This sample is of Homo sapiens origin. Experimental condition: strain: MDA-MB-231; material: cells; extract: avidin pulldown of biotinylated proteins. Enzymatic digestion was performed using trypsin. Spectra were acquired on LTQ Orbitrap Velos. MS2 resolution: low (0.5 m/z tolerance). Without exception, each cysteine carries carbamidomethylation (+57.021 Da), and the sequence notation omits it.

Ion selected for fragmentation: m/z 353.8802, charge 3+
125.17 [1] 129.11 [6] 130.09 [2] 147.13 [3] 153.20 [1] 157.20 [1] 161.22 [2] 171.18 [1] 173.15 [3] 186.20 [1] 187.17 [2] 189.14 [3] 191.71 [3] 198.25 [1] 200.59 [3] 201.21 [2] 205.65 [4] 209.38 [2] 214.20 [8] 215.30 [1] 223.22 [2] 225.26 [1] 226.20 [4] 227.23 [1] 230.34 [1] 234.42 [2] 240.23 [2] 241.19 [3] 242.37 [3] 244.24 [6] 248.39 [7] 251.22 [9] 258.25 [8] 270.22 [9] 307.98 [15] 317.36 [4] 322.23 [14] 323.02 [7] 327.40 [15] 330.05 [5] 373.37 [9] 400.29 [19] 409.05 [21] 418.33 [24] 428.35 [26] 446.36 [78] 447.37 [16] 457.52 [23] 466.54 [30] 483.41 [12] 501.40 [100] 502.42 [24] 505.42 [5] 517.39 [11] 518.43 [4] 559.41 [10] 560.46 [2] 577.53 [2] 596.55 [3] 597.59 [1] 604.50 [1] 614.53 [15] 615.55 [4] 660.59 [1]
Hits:
- RTSTLTRPK (0.99)
Modified residues: none; Precursor error: -0.8 ppm; Share of listed intensity explained: 67%; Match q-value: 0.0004; Residues whose order the peaks leave open: R1-T2
Labelled peaks:
- 501.40: y4
- 446.36: b4
- 428.35: b4-H2O
- 502.42: y4 M+1
- 457.52: b8 2+
- 409.05: b7 2+
- 400.29: y3
- 447.37: b4 M+1
- 307.98: y5 2+
- 614.53: y5
- 483.41: y4-H2O
- 559.41: b5
- 251.22: y4 2+
- 258.25: b2
- 244.24: y2
- 226.20: y2-H2O
- 615.55: y5 M+1
- 317.36: a3
- 241.19: b2-NH3
- 173.15: b3 2+
- 147.13: y1
- 240.23: b2-H2O
- 560.46: b5 M+1